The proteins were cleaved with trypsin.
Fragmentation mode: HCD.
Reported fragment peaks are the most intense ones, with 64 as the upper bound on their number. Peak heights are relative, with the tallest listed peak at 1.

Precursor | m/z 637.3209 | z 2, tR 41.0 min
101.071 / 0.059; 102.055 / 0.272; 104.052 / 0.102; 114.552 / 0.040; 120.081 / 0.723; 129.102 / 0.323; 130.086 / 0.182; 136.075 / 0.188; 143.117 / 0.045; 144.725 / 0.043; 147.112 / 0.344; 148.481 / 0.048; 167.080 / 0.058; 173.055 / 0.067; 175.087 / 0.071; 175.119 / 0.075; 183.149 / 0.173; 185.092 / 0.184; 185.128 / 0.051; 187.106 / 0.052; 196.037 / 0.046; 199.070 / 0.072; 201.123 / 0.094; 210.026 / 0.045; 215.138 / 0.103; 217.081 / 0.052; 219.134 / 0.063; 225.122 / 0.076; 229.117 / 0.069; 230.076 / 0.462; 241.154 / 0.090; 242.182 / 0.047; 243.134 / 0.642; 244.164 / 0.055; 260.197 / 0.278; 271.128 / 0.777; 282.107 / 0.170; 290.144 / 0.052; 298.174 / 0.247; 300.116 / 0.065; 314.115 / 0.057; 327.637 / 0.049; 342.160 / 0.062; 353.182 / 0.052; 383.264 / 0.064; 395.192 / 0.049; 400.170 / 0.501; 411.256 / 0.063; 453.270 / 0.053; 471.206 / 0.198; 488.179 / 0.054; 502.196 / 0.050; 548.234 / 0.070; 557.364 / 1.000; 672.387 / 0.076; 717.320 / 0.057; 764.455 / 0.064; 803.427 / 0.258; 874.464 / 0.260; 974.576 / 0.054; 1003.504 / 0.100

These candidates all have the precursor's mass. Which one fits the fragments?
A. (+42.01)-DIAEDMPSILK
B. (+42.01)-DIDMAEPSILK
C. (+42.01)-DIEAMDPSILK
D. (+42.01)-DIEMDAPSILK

Candidate C, (+42.01)-DIEAMDPSILK.

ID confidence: firm, 99%
Fragment assignments: {"immonium E": 102.055, "immonium M": 104.052, "y1-H2O": 129.102, "y1-NH3": 130.086, "y1": 147.112, "internal PS-H2O": 167.080, "internal PS": 185.092, "internal SI": 201.123, "a2": 243.134, "y2": 260.197, "b2": 271.128, "internal DPS-H2O": 282.107, "internal PSI": 298.174, "internal DPS": 300.116, "b3": 400.170, "internal PSIL": 411.256, "b4": 471.206, "y5": 557.364, "y6": 672.387, "y7": 803.427, "y8": 874.464, "y9": 1003.504}